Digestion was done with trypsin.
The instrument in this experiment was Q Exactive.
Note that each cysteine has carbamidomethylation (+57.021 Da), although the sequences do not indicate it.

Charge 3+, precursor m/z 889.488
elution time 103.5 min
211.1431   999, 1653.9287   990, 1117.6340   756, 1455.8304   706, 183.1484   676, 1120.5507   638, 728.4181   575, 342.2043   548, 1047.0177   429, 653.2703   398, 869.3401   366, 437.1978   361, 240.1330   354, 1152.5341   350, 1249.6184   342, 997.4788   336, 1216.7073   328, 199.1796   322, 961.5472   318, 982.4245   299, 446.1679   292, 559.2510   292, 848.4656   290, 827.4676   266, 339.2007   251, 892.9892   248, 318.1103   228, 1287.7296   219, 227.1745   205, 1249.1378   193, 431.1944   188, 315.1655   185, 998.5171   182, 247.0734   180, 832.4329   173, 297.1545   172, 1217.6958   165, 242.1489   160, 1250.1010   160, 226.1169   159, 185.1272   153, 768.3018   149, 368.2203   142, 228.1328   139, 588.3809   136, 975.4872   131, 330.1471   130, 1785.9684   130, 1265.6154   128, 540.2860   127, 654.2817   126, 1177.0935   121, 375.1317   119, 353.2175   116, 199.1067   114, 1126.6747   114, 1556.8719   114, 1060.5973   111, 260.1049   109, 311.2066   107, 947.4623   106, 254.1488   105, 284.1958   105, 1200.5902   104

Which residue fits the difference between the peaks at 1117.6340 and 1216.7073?
Gap: 99.0733 | Match: valine (V) | Residue mass: 99.0684

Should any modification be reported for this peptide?
No reportable modification.

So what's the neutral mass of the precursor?
(m/z − 1.00728) × 3 = 2665.442 Da.

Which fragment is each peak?
588.3809 → y5
848.4656 → y7
961.5472 → y8
1117.6340 → y10
1216.7073 → y11
1287.7296 → y12
1455.8304 → y14
728.4181 → y14++
1556.8719 → y15
1653.9287 → y16
827.4676 → y16++
892.9892 → y17++
227.1745 → b2
342.2043 → b3
199.1796 → a2
226.1169 → int. GAP
240.1330 → int. PAA
242.1489 → int. AAV
260.1049 → int. MAG
297.1545 → int. AGAP
318.1103 → int. DMA
330.1471 → int. MPT
339.2007 → int. GAPI
375.1317 → int. DMAG
431.1944 → int. IDMA
540.2860 → int. PIMPT

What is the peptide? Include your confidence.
{"LIDMAGAPIMPTPAAVGVIMETIAKR": "very likely"}
Probably mixed in: GIGSLFVTNDREIIGILTDTDMMR, charge 3, m/z 889.78; its peaks: b3 228.1328, b4 315.1655, y3 437.1978, y5 653.2703, y6 768.3018, y7 869.3401, y8 982.4245, y10 1152.5341, y11 1265.6154